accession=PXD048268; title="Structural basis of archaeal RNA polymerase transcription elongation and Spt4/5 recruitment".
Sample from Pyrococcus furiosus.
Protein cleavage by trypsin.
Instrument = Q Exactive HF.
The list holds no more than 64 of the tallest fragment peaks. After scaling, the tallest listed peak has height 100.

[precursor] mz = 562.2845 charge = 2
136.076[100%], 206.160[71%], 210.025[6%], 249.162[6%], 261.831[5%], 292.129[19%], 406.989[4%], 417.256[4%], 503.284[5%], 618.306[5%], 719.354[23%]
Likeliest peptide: AGYLTDEQVK, strong, 90%
Modified residues: none; Precursor mass error: -1.1 ppm; Intensity explained: 61%; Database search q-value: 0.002; Measured neutral mass: 1122.554 Da
Matched peaks: 136.08 = immonium Y | 292.13 = b3 | 503.28 = y4 | 618.31 = y5 | 719.35 = y6